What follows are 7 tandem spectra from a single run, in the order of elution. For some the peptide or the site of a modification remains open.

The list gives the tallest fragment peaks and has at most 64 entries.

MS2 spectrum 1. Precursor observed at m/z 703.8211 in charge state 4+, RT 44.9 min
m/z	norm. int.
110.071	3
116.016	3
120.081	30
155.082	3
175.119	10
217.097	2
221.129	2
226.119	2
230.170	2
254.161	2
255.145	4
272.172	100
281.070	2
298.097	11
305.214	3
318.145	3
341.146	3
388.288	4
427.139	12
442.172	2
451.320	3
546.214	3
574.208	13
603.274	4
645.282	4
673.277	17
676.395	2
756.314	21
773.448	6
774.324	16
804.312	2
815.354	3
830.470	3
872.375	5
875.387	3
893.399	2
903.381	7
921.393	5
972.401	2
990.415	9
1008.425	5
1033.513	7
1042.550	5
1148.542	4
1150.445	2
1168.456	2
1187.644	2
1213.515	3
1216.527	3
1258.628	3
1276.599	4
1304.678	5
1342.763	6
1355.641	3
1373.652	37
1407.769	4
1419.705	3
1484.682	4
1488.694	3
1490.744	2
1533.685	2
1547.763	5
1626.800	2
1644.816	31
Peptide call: C(cam)HEFVTFSC(cam)PGADK(tmtpro)GPDTDDPR, 0.99
Annotation:
- 175.119: y1
- 272.172: y2
- 603.274: y5
- 815.354: y7
- 872.375: y8
- 1304.678: y9
- 1419.705: y10
- 1490.744: y11
- 1547.763: y12
- 1644.816: y13
- 298.097: b2
- 427.139: b3
- 574.208: b4
- 673.277: b5
- 774.324: b6
- 921.393: b7
- 1008.425: b8
- 1168.456: b9
- 254.161: y2-18
- 255.145: y2-17
- 1626.800: y13-18
- 756.314: b6-18
- 903.381: b7-18
- 990.415: b8-18
- 1150.445: b9-18
- 546.214: a4
- 645.282: a5
- 893.399: a7
- 155.082: int PG
- 226.119: int PGA
- 341.146: int PGAD
- 676.395: int GADK(tmtpro)
- 773.448: int PGADK(tmtpro)
- 830.470: int PGADK(tmtpro)G
- 110.071: immonium H
- 120.081: immonium F
- 305.214: intact tag

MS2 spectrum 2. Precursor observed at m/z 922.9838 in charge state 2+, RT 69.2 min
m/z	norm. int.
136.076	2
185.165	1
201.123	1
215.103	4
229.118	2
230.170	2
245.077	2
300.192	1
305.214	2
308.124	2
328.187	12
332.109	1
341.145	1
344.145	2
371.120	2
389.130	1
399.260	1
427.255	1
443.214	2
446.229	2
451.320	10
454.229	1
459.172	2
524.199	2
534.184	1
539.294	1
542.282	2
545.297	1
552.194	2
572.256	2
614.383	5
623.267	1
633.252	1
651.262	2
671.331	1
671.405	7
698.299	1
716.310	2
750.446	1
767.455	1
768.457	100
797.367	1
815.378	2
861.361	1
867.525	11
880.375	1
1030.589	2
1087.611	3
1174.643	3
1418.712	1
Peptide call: VDLVDESGYVPGYK(tmtpro), 0.99
Annotation:
- 451.320: y1
- 614.383: y2
- 671.405: y3
- 768.457: y4
- 867.525: y5
- 1030.589: y6
- 1087.611: y7
- 1174.643: y8
- 1418.712: y10
- 215.103: b2
- 328.187: b3
- 427.255: b4
- 542.282: b5
- 671.331: b6
- 815.378: b8
- 750.446: y4-18
- 797.367: b8-18
- 300.192: a3
- 399.260: a4
- 201.123: int DL-28
- 229.118: int DL
- 245.077: int DE
- 308.124: int SGY
- 332.109: int DES
- 344.145: int VDE
- 389.130: int DESG
- 443.214: int DLVD
- 136.076: immonium Y
- 305.214: intact tag

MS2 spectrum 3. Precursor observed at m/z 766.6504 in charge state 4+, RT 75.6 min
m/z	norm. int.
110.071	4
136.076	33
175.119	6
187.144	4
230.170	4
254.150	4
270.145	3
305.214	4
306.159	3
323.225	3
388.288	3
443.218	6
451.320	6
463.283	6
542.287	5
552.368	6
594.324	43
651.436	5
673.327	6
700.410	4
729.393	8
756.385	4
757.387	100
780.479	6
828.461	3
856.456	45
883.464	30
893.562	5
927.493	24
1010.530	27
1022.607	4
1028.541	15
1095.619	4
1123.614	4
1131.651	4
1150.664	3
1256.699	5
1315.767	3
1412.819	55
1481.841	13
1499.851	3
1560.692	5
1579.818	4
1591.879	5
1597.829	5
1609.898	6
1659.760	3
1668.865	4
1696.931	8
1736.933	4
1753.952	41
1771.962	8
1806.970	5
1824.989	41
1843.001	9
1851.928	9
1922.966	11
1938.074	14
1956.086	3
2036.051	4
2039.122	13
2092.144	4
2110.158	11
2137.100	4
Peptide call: (tmtpro)-TGMYVATLAGSQS(ph)PK(tmtpro)PLMVHMR, 0.90; alternatively (tmtpro)-TGMYVATLAGS(ph)QSPK(tmtpro)PLMVHMR, 0.05
Annotation (first sequence):
- 175.119: y1
- 306.159: y2
- 443.218: y3
- 542.287: y4
- 673.327: y5
- 883.464: y7
- 1315.767: y8
- 1412.819: y9
- 1579.818: y10
- 1851.928: y13
- 1922.966: y14
- 2036.051: y15
- 2137.100: y16
- 463.283: b2
- 594.324: b3
- 757.387: b4
- 856.456: b5
- 927.493: b6
- 1028.541: b7
- 1481.841: y10-98
- 1609.898: y11-98
- 1696.931: y12-98
- 1753.952: y13-98
- 1824.989: y14-98
- 1938.074: y15-98
- 2039.122: y16-98
- 2110.158: y17-98
- 1010.530: b7-18
- 1123.614: b8-18
- 729.393: a4
- 828.461: a5
- 110.071: immonium H
- 136.076: immonium Y
- 305.214: intact tag

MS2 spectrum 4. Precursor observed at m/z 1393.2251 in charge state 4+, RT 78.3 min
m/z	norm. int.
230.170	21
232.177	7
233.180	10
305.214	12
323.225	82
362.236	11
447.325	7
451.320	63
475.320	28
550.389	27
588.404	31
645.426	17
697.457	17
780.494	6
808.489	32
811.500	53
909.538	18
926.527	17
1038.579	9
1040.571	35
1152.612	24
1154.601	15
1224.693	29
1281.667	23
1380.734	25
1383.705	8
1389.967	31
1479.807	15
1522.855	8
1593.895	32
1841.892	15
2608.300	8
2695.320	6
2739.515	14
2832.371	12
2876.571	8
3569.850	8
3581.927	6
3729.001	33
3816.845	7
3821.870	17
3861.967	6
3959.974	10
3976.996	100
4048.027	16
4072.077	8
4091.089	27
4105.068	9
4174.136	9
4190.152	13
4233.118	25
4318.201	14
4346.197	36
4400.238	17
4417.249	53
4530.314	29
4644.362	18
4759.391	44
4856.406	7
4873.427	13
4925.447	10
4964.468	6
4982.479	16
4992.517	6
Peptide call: (tmtpro)-AVLDALLEGK(tmtpro)AQWGSNMQVTLIPTHDSEVM(ox)REWYQETHEK(tmtpro) isolated at M+1, 0.25; alternatively (tmtpro)-AVLDALLEGK(tmtpro)AQWGSNMQVTLIPTHDSEVMREW(ox)YQETHEK(tmtpro) isolated at M+1, 0.15; alternatively (tmtpro)-AVLDALLEGK(tmtpro)AQWGSNM(ox)QVTLIPTHDSEVMREWYQETHEK(tmtpro) isolated at M+1, 0.10; alternatively (tmtpro)-AVLDALLEGK(tmtpro)AQW(ox)GSNMQVTLIPTHDSEVMREWYQETHEK(tmtpro) isolated at M+1, 0.05; alternatively another sequence or form, 0.45
Annotation (first sequence):
- 451.320: y1
- 475.320: b2
- 588.404: b3
- 1522.855: b23^2+
- 4964.468: y37-17
- 447.325: a2
- 305.214: intact tag

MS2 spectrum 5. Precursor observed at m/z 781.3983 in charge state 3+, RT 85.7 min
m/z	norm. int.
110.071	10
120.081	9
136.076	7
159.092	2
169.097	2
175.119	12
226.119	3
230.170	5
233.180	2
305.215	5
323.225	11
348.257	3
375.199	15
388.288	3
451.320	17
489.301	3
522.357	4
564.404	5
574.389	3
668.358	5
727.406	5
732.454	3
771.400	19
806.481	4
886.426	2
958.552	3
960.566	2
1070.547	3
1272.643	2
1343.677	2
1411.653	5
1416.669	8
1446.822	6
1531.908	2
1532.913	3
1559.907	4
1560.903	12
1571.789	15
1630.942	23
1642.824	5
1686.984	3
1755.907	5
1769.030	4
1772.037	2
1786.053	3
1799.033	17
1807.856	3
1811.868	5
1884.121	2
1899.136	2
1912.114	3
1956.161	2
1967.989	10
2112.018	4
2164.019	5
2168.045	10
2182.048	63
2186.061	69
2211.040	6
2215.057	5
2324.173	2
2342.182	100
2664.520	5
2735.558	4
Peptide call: (tmtpro)-GVLTGPEYEALDALPDAER with a sodium ion in place of a proton (+21.982 Da); the site is not settled, 0.90
Annotation:
- 175.119: y1
- 375.199: y3
- 771.400: y7
- 886.426: y8
- 1070.547: y10
- 574.389: b3
- 732.454: b5
- 958.552: b7
- 1272.643: b9
- 1343.677: b10
- 1571.789: b12
- 1642.824: b13
- 1755.907: b14
- 1967.989: b16
- 2342.182: prec
- 136.076: immonium Y
- 305.215: intact tag

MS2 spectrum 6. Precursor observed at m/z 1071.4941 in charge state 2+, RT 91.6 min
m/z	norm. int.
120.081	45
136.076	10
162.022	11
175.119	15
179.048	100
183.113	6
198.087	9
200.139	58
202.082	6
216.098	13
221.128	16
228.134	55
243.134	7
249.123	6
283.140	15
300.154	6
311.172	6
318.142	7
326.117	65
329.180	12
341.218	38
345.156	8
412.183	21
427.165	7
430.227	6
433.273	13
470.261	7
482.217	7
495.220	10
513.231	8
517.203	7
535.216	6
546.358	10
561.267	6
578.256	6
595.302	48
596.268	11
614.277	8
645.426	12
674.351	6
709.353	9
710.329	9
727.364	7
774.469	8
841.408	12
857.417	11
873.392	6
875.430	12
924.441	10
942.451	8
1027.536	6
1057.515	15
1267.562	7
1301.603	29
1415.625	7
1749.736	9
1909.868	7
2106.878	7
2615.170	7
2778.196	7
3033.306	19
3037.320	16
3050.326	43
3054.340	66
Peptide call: NLIEGFNSPGQETTLNTFC(cam), 0.90
Annotation:
- 179.048: y1
- 326.117: y2
- 427.165: y3
- 1267.562: y11
- 228.134: b2
- 341.218: b3
- 470.261: b4
- 674.351: b6
- 875.430: b8
- 857.417: b8-18
- 200.139: a2
- 283.140: int PGQ
- 300.154: int IEG
- 311.172: int TLN-18
- 329.180: int TLN
- 412.183: int PGQE
- 430.227: int TTLN
- 513.231: int PGQET
- 614.277: int PGQETT
- 120.081: immonium F

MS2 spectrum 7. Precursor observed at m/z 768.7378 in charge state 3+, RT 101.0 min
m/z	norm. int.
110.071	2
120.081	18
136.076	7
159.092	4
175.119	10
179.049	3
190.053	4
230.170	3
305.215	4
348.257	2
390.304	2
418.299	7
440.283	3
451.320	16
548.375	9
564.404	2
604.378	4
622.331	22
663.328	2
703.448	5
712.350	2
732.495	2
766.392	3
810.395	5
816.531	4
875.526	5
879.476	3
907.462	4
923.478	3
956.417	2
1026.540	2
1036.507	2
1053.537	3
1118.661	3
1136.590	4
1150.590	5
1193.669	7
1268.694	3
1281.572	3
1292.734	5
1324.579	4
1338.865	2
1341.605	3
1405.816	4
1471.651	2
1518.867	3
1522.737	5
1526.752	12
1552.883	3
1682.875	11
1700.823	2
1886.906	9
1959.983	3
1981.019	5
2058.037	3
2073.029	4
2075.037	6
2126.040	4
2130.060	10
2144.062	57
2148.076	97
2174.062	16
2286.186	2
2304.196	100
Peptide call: (tmtpro)-LWVIFPGEEGLDYGGVAR and a sodium ion in place of a proton (+21.982 Da), position not fixed by the fragments, 0.90
Annotation:
- 175.119: y1
- 622.331: y6
- 907.462: y9
- 1036.507: y10
- 1341.605: y13
- 1700.823: y16
- 1886.906: y17
- 418.299: b1
- 604.378: b2
- 703.448: b3
- 816.531: b4
- 1268.694: b8
- 1682.875: b12
- 1959.983: b15
- 1324.579: y13-17
- 1471.651: y14-17
- 390.304: a1
- 2304.196: prec
- 120.081: immonium F
- 136.076: immonium Y
- 159.092: immonium W
- 305.215: intact tag

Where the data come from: Organism of origin: Rattus norvegicus. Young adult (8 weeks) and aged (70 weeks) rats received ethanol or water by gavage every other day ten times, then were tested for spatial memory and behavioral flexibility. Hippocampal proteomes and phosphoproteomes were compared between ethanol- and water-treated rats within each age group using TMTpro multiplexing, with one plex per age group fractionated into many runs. Recorded for this sample: material: hippocampus; time: young adult (8 weeks old at start); tmt mix: ethanol gavage and water gavage rats; fraction: 13. Protease for the digest: trypsin. Instrument for these spectra: Q Exactive HF.